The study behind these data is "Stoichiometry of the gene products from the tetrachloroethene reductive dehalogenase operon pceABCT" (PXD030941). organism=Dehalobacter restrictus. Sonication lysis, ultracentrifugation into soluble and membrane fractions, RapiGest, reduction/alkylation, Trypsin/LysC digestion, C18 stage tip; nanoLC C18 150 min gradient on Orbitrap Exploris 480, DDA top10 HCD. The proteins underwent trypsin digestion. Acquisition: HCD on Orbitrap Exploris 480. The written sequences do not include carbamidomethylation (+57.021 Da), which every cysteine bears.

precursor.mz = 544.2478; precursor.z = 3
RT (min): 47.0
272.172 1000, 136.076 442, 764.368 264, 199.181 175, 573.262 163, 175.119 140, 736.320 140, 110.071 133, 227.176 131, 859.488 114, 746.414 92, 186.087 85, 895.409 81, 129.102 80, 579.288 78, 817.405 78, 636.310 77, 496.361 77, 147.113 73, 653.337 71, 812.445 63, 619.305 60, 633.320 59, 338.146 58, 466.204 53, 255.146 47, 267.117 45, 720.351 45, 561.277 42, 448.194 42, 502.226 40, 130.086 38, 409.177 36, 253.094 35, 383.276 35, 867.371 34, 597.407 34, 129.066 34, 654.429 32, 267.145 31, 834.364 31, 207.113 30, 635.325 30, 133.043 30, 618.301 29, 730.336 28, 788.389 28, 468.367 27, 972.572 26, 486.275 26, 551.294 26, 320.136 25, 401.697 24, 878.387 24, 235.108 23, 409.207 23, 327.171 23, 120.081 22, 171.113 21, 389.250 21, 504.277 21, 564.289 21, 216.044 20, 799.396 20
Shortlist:
- EAHAGLGQMYADDPR (99%)
Modifications: none | Mass error: +0.6 ppm | Share of listed intensity explained: 63% | Observed mass: 1629.722 Da | Order taken from the database: E1-H3, A4-G5
Annotation:
* 272.172 = y2
* 136.076 = Y immonium
* 764.368 = b8
* 573.262 = y5
* 175.119 = y1
* 736.320 = y6
* 110.071 = H immonium
* 186.087 = int GQ
* 895.409 = b9
* 579.288 = b6
* 636.310 = b7
* 338.146 = b3
* 466.204 = b5
* 255.146 = y2-NH3
* 561.277 = b6-H2O
* 448.194 = b5-H2O
* 502.226 = y4
* 867.371 = y7
* 129.066 = int AG
* 207.113 = int YA-CO
* 618.301 = b7-H2O
* 551.294 = a6
* 320.136 = b3-H2O
* 878.387 = b9-NH3
* 235.108 = int YA
* 171.113 = int GL